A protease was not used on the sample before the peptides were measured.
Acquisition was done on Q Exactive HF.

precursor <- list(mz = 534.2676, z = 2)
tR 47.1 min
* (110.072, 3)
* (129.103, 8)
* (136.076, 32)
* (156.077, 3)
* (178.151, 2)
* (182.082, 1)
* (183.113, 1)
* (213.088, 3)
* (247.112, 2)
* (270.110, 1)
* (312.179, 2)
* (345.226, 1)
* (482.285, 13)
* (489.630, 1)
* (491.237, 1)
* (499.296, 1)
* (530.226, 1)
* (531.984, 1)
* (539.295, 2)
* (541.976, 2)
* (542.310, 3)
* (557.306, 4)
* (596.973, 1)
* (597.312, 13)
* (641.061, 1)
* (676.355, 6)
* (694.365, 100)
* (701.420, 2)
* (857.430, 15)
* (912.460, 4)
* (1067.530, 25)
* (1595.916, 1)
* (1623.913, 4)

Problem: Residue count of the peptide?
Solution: A total of 9 residues.

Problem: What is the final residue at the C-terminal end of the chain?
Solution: The residue is histidine (H).

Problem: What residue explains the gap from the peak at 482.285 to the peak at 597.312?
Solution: The gap amounts to 115.027; the matching residue is aspartate (D) at residue mass 115.027.

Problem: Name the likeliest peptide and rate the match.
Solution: (-17.03)-QVYPDGIRH, 0.99

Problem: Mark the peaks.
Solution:
y6: 694.365
Imm-Y: 136.076
precursor: 1067.530
y7: 857.430
y4: 482.285
y5: 597.312
y6-H2O: 676.355
b8: 912.460
int. PD: 213.088
y1: 156.077
Imm-H: 110.072
int. PDGIR: 539.295
y2: 312.179
a2: 183.113
int. PDG: 270.110

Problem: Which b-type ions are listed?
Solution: b8.

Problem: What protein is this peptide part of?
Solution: Splicing factor 3B subunit 3 (SF3B3, Q15393), residues 518 to 526.